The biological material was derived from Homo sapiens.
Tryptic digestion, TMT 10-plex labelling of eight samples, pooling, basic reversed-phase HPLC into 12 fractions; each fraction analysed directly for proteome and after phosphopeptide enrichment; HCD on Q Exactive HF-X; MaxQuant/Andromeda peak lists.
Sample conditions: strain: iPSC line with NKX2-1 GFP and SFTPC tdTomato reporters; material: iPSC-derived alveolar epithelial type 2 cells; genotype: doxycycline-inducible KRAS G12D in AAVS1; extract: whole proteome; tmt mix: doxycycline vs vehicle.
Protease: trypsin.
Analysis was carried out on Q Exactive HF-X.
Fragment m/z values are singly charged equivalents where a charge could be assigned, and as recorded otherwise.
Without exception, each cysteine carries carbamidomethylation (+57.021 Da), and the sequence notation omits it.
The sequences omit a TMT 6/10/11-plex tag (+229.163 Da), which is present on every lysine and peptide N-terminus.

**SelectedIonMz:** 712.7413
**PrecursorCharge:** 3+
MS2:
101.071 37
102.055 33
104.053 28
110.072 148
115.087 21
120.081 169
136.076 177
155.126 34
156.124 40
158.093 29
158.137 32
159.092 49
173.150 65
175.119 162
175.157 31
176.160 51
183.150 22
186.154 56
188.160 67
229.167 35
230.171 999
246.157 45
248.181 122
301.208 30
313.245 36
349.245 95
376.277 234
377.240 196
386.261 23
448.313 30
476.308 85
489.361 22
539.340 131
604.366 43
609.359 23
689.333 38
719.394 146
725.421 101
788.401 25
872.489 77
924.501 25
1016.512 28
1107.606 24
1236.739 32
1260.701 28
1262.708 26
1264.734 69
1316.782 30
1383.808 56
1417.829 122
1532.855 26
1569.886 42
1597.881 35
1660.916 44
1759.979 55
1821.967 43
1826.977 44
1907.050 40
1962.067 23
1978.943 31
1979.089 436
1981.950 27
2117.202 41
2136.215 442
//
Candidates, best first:
#1 FVQDTSKFWYK, 0.99
PTMs: only the fixed ones
Elemental formula: C95[13C]12H157N18[15N]3O24
Theoretical neutral mass: 2135.2024 Da
Precursor error: -0.2 ppm
Matched intensity: 62%
Bond coverage: 9 of 10
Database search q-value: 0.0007
Measured neutral mass: 2135.202 Da
Stretches of unproven order: S6-K7
Fragment assignments: 101.071 (Imm-Q), 120.081 (Imm-F), 136.076 (Imm-Y), 159.092 (Imm-W), 230.171 (whole tag), 349.245 (a1), 376.277 (y1), 377.240 (b1), 448.313 (a2), 476.308 (b2), 539.340 (y2), 604.366 (b3), 719.394 (b4), 725.421 (y3), 872.489 (y4), 1236.739 (a7), 1264.734 (b7), 1316.782 (y6), 1417.829 (y7), 1532.855 (y8), 1569.886 (a9), 1597.881 (b9), 1660.916 (y9), 1759.979 (y10), 2136.215 (p)